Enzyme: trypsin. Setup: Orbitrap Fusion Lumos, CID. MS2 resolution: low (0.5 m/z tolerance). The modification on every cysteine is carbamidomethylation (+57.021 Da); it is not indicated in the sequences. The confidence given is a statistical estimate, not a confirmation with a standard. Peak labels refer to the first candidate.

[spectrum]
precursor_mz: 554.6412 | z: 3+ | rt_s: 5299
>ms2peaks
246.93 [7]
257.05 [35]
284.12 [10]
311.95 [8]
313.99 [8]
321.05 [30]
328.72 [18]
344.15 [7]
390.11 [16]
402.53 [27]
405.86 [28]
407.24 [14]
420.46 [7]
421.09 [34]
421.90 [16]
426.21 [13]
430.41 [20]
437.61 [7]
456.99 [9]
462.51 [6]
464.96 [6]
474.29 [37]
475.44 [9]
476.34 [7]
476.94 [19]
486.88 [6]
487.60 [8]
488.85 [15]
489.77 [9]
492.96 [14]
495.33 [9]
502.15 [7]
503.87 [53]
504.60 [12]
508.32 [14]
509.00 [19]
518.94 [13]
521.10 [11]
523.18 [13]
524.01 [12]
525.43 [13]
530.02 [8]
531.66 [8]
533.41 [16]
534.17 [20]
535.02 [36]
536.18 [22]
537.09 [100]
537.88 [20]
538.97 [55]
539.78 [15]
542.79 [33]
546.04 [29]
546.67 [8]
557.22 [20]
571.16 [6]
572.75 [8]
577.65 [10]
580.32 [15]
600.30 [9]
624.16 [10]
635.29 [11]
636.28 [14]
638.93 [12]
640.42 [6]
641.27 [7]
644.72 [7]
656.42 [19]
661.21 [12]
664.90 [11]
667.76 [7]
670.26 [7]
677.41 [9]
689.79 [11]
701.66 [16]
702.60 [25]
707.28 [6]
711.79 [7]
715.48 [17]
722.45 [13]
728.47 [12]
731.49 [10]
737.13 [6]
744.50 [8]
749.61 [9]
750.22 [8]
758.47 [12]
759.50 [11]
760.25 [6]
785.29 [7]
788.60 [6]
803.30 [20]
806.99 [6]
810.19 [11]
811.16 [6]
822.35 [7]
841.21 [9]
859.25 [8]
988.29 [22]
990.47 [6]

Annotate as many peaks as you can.
600.30 is y5, 715.48 is y6 +D, 430.41 is y8²⁺ +GS, 503.87 is y9²⁺ +F, 731.49 is y13²⁺, 557.22 is b5, 656.42 is b6 +V, 803.30 is b7 +F, 402.53 is b7²⁺, 474.29 is b9²⁺ +GS, 758.47 is b14²⁺, 426.21 is b4-H2O

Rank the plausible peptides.
LSENLVFGSDINLIK
Confidence in the match: firm